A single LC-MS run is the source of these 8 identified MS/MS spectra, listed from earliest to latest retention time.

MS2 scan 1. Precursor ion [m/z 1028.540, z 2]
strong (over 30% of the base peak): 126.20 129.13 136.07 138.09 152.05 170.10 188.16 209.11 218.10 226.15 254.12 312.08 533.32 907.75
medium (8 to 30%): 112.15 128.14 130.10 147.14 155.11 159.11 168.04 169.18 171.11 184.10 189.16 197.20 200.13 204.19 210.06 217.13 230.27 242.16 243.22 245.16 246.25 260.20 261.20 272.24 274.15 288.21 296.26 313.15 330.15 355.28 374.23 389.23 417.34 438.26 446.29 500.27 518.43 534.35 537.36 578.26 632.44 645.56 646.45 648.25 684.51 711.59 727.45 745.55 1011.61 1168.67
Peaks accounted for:
y1-H2O	129.13
imm(Y)	136.07
y1	147.14
imm(W)	159.11
b2-NH3	226.15
y2-H2O	242.16
b2	243.22
y2	260.20
a3	312.08
y3	446.29
y4	533.32
y4 iso1	534.35
y5	632.44
y15^2+	907.75
y9	1168.67
First choice: NKPGVYTKVC[Carbamidomethyl]NYVSWIK
Certainty: 0.90
Share of listed intensity explained: 28% | Protein: Serine protease 1 (PRSS1, P00760) | Precursor neutral mass: 2055.065 Da | Residues whose order the peaks leave open: N1-K2, P3-K8, V9-Y12

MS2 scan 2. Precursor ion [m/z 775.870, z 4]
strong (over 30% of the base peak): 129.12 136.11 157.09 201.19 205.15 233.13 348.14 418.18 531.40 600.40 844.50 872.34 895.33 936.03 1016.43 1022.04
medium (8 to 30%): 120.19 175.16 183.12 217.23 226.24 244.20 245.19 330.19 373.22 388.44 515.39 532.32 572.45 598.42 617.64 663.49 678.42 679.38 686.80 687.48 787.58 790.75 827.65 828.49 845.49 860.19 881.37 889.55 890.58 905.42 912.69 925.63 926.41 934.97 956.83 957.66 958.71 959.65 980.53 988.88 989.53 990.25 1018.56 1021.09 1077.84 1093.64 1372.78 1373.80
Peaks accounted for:
imm(F)	120.19
imm(Y)	136.11
y1-H2O	157.09
y1	175.16
a2	205.15
b2	233.13
b3-H2O	330.19
b3	348.14
y6^2+	388.44
y3	418.18
y4	531.40
y4 iso1	532.32
y5	678.42
y7	889.55
b23^3+	895.33
y24^3+	956.83
y8	1018.56
y16^2+	1021.09
y17^2+	1077.84
y11	1372.78
y11 iso1	1373.80
First choice: TMDIGGDKELPYM[Oxidation]NFPKEENPFLGWR
Certainty: 0.99
Share of listed intensity explained: 42% | Protein: Phosphoenolpyruvate-protein phosphotransferase (ptsI, P08839) | Precursor neutral mass: 3099.451 Da | Residues whose order the peaks leave open: T1-M2, I4-E9, P11-F15, P16-E18, G24-W25

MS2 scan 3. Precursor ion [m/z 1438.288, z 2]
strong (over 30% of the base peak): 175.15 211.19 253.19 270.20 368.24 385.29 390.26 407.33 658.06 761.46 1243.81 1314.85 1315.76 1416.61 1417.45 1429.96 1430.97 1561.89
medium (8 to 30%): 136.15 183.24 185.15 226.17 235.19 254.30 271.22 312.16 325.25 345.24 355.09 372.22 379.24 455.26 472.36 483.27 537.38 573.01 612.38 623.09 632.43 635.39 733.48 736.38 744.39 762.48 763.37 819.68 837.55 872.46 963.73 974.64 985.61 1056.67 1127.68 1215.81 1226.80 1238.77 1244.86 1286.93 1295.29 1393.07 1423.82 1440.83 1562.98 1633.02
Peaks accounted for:
imm(Y)	136.15
y1	175.15
b2-NH3	253.19
b2	270.20
y3-NH3	368.24
a3	379.24
y3	385.29
b3-NH3	390.26
b3	407.33
y4-NH3	455.26
y4	472.36
b5	632.43
y5	635.39
a6	733.48
y6	736.38
b6-NH3	744.39
b6	761.46
b6 iso1	762.48
b15^2+	819.68
y7	837.55
b7-NH3	872.46
b18^2+	963.73
a8	974.64
b8-NH3	985.61
b9-NH3	1056.67
b10-NH3	1127.68
a11	1215.81
b11-NH3	1226.80
y11	1238.77
b11	1243.81
b11 iso1	1244.86
b12	1314.85
b12 iso1	1315.76
y14	1561.89
y14 iso1	1562.98
y15	1633.02
First choice: IRHPQEQLAAVAPLLC[Carbamidomethyl]AGITTYSPLR
Certainty: 0.99
Share of listed intensity explained: 61% | Protein: Aldehyde reductase YahK (yahK, P75691) | Precursor neutral mass: 2874.561 Da | Residues whose order the peaks leave open: I1-R2, P4-Q5, Q7-V11, P13-L15, C16-G18, P24-L25

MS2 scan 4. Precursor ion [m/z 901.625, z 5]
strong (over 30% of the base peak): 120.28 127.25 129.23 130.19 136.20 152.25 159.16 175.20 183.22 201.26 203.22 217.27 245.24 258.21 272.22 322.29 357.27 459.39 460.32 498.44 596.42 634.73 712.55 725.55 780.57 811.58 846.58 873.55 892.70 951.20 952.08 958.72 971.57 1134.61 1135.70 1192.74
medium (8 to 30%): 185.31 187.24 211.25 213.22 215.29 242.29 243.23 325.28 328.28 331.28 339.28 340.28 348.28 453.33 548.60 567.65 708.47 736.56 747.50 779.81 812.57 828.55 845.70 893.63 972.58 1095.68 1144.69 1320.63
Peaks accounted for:
imm(F)	120.28
imm(Y)	136.20
imm(W)	159.16
y1	175.20
b2	203.22
y2	322.29
b3	331.28
y3	459.39
y4	596.42
y6	811.58
y6 iso1	812.57
y15^2+	951.20
y7	971.57
y7 iso1	972.58
y8	1134.61
y8 iso1	1135.70
y9	1320.63
First choice: AMQEVLQQFAHVKDFVWC[Carbamidomethyl]QEEPLNQGAWYC[Carbamidomethyl]SQHHFR
Certainty: 0.90
Share of listed intensity explained: 33% | Protein: 2-oxoglutarate dehydrogenase E1 component (sucA, P0AFG5) | Precursor neutral mass: 4503.089 Da | Residues whose order the peaks leave open: A1-M2, E4-E21, P22-A27, S31-Q32

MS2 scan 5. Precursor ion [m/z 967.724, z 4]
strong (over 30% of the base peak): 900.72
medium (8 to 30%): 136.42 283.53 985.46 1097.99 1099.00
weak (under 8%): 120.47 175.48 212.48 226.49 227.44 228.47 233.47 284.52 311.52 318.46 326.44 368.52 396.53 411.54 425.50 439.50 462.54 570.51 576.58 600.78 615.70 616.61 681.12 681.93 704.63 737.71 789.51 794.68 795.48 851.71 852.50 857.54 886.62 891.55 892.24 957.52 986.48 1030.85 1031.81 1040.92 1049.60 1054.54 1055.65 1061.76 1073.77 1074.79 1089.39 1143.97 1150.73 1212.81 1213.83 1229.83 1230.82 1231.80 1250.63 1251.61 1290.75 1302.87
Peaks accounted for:
y18^2+	985.46
y20^2+	1097.99
First choice: YFNPVGAHPSGDMGEDPQGIPNNLMPYIAQVAVGRR
Certainty: 0.90
Share of listed intensity explained: 9% | Protein: UDP-glucose 4-epimerase (galE, P09147) | Precursor neutral mass: 3866.867 Da | Residues whose order the peaks leave open: Y1-D16, P17-Q18, G19-R36

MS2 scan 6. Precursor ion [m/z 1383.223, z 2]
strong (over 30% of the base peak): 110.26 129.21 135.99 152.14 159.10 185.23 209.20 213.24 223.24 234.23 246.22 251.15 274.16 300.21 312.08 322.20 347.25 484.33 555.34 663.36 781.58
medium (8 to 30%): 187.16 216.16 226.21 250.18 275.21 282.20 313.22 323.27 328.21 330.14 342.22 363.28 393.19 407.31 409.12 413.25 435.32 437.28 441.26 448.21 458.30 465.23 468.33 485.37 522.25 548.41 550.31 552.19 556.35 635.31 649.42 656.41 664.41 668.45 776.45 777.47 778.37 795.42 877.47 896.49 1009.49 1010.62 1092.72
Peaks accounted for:
imm(H)	110.26
y1-H2O	129.21
imm(Y)	135.99
imm(W)	159.10
a2	185.23
b2	213.24
y2-H2O	216.16
y2	234.23
b3-H2O	282.20
b3	300.21
y3	347.25
a4	458.30
b4-H2O	468.33
y4	484.33
y4 iso1	485.37
y5	555.34
y5 iso1	556.35
b5	649.42
y6	668.45
y7	781.58
y8	896.49
First choice: LVSWYDNETGYSNKVLDLIAHISK
Certainty: 0.90
Share of listed intensity explained: 42% | Protein: Glyceraldehyde-3-phosphate dehydrogenase A (gapA, P0A9B4) | Precursor neutral mass: 2764.431 Da | Residues whose order the peaks leave open: L1-V2, W4-Y5, D6-L16, S23-K24

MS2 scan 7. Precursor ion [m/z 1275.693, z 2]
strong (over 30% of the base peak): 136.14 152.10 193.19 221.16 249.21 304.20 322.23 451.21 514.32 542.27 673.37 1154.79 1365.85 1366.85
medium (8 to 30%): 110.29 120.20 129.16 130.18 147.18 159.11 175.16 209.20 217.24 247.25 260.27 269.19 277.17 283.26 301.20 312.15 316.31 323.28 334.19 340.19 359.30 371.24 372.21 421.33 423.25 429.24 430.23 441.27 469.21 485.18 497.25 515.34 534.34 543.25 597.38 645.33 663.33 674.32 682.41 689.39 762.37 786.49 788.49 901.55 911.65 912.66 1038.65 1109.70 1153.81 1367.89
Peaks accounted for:
imm(Y)	136.14
y1	175.16
b3	334.19
y3	359.30
a5	514.32
b5	542.27
a6	645.33
b6	673.37
b6 iso1	674.32
b7	786.49
y9	911.65
y11	1153.81
y13	1365.85
First choice: GLYAHMLNGEVPDLELGGVLIALR
Certainty: 0.90
Share of listed intensity explained: 24% | Protein: Uncharacterized protein YbiB (ybiB, P30177) | Precursor neutral mass: 2549.371 Da | Residues whose order the peaks leave open: G1-Y3, A4-H5, N8-V11, P12-D13, L14-E15, L16-I21, A22-L23

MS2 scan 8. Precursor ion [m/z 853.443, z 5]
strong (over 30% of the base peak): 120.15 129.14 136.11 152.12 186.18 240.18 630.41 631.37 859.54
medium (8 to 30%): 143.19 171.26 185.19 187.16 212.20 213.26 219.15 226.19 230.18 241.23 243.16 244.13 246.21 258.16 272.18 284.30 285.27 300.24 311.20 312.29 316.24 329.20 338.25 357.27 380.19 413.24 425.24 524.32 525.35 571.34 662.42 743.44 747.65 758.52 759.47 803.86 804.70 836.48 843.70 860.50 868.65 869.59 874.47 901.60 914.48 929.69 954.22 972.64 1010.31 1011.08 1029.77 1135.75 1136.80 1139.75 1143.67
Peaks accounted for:
imm(F)	120.15
imm(Y)	136.11
a2	230.18
b2-H2O	240.18
b2	258.16
y2	272.18
b3-H2O	311.20
b3	329.20
b4-H2O	425.24
b5-H2O	524.32
y5	630.41
y5 iso1	631.37
y13^2+	747.65
y6	758.52
y7	859.54
y7 iso1	860.50
y15^2+ or y23^3+	868.65
y8	972.64
y9	1135.75
First choice: EQANVALMFLTGRDNEVDKILGLEIGADDYITKPFNPR
Certainty: 0.90
Share of listed intensity explained: 43% | Protein: Aerobic respiration control protein ArcA (arcA, P0A9Q3) | Precursor neutral mass: 4262.179 Da | Residues whose order the peaks leave open: E1-Q2, N4-I25, G26-D29, P34-N36, P37-R38

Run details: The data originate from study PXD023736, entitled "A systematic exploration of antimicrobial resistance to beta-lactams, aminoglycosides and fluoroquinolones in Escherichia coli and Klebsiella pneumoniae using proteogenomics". Organism of origin: Escherichia coli. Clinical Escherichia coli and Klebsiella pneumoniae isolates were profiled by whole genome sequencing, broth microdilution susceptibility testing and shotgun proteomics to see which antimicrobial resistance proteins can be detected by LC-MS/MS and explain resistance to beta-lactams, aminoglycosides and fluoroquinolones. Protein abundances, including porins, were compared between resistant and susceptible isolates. Experimental condition: material: cell pellet; medium: Mueller-Hinton II broth; time: overnight culture. Proteins were subjected to digestion with trypsin. Instrument: Orbitrap Fusion Lumos (fragmentation by HCD). Low-resolution MS/MS; allow 0.5 m/z on fragment masses.